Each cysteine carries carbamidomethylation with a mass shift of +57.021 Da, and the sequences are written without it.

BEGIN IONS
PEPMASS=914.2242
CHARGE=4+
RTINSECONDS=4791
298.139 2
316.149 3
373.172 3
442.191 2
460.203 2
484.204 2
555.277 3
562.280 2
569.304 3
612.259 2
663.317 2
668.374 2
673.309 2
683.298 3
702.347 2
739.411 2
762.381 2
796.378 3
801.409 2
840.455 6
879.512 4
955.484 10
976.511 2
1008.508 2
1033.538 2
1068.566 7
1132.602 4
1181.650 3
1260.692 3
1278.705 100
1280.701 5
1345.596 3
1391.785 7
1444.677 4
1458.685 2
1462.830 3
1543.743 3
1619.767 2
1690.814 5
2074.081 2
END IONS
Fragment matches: [(298.139, "internal SID-H2O"), (316.149, "internal SID"), (373.172, "b4"), (442.191, "b5-H2O"), (460.203, "b5"), (484.204, "internal QPEE"), (555.277, "b6-H2O"), (569.304, "y5"), (612.259, "internal PEEQQ"), (668.374, "y6"), (683.298, "internal PEEQQA"), (702.347, "b7-H2O"), (739.411, "y7"), (801.409, "b8-H2O"), (840.455, "y8"), (955.484, "y9"), (1068.566, "y10"), (1181.650, "y11"), (1260.692, "y12-H2O"), (1278.705, "y12"), (1391.785, "y13"), (1462.830, "y14"), (2074.081, "y19")]
Peptide call: GSIDSLFVVTTM[Oxidation]GKQPEEQQAIPLIDTAVEHGVK
ID confidence: probable
Modified residues: oxidation on M12
Calculated monoisotopic mass: 3652.8658 Da
Explained intensity: 79%
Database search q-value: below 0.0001
Source protein: NmrA-like domain-containing protein (SMACR_05656, A0A8S8ZG92)
Protein positions: 79-112
Organism: Sordaria macrospora
Observed mass: 3652.868 Da
Order not fixed by the main ion series: G1-D4, L6-Q15, P16-Q20, E30-K34

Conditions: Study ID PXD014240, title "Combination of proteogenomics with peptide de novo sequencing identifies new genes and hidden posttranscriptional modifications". The sample under study is from Sordaria macrospora. Recorded for this sample: strain: R19027 (wild type); genotype: wild type; genome: PRJNA391581; material: mycelium; time: 7 days; medium: BMM liquid medium; method: trypsin digestion, pH 8. enzyme=trypsin.